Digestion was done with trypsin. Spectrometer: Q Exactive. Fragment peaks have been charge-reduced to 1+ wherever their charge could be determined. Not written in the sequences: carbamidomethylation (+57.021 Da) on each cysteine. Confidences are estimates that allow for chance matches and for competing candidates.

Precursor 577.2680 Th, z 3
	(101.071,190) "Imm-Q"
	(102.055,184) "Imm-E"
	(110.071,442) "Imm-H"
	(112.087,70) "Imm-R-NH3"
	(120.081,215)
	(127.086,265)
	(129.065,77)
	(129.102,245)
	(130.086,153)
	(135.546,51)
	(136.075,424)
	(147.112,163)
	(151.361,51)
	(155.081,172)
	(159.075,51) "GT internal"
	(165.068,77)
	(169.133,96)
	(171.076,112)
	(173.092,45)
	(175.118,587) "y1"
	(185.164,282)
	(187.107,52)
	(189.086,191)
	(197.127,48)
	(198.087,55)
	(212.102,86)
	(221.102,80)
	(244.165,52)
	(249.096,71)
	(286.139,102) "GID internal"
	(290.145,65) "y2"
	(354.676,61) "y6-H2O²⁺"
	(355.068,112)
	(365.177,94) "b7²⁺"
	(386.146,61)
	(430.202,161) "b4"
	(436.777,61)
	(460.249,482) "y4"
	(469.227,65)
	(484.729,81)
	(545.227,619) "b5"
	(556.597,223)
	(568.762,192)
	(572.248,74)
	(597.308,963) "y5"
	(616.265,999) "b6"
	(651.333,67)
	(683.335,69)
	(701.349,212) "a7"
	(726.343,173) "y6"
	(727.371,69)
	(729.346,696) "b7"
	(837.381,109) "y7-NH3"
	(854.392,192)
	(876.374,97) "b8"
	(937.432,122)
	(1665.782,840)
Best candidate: RGTDDAIM(+15.99)QEHGIDR (99%)
Modifications: oxidation on M8; Molecular formula: C68H112N24O27S; Monoisotopic mass: 1728.7849 Da; Error: -1.6 ppm; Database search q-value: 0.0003; Observed mass: 1728.782 Da; Order not fixed by the main ion series: R1-D4, G12-I13